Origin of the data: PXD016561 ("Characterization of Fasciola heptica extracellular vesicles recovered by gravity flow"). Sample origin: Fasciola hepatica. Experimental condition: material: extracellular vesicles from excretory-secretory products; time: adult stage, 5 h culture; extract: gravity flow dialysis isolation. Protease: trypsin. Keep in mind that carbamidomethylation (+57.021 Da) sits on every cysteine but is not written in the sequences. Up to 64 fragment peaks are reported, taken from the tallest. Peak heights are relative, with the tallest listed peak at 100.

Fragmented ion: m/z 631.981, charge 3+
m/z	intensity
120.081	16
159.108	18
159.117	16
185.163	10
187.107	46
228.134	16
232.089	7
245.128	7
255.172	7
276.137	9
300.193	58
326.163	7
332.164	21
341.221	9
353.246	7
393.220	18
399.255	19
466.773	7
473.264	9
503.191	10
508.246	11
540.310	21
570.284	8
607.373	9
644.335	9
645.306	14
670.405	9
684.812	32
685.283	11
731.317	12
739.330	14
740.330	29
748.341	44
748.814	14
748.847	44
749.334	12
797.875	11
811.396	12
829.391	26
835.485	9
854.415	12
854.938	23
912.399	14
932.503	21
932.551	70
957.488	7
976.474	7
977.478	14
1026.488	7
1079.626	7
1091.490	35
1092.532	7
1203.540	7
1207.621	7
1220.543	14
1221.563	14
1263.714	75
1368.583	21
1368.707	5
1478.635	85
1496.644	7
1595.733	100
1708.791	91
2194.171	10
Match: SVLVQFEDFANHNAFR, firm
Modifications: none
Formula: C86H124N24O25
Monoisotopic mass: 1892.9169 Da
Matched intensity: 35%
Cleavages seen: 9 of 15
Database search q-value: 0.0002
Order not fixed by the main ion series: S1-V2, Q5-F6, A10-N11, H12-N13, A14-R16
Fragment matches:
393.220: y3
644.335: y5
829.391: y7
976.474: y8
1091.490: y9
1220.543: y10
748.341: y12^2
797.875: y13^2
854.415: y14^2
187.107: b2
300.193: b3
399.255: b4
1203.540: y10-NH3
1478.635: y12-NH3
739.330: y12-H2O^2
120.081: imm(F)
748.847: y12^2 iso1